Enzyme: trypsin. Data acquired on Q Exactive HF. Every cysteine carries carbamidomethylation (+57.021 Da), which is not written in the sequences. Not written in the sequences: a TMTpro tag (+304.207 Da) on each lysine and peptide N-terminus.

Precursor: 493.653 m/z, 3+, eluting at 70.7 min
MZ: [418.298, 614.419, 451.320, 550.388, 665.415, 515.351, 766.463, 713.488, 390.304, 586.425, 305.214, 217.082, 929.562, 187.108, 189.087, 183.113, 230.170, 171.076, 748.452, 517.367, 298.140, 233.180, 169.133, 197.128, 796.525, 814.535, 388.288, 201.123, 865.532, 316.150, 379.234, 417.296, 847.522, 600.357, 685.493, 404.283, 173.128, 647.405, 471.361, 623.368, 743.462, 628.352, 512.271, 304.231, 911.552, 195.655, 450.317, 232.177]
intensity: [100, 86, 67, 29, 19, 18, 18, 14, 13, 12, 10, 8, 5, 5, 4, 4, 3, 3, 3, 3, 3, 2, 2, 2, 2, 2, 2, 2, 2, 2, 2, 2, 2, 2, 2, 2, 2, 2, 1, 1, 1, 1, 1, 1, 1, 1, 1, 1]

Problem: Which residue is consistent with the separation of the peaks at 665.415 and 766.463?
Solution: Delta = 101.048; match: threonine (T) (residue mass 101.048).

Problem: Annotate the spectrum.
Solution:
mz,ion
451.320,y1
550.388,y2
665.415,y3
766.463,y4
865.532,y5
418.298,b1
515.351,b2
614.419,b3
713.488,b4
814.535,b5
929.562,b6
647.405,y3-H2O
748.452,y4-H2O
847.522,y5-H2O
796.525,b5-H2O
911.552,b6-H2O
390.304,a1
586.425,a3
685.493,a4
169.133,PV-CO internal
173.128,VT-CO internal
183.113,VT-H2O internal
189.087,TD-CO internal
197.128,PV internal
201.123,VT internal
217.082,TD internal
298.140,VTD-H2O internal
316.150,VTD internal
512.271,PVVTD internal
305.214,cleaved tag

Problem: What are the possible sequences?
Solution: IPVVTDVK [secure, 99%]

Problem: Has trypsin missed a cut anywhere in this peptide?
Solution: None.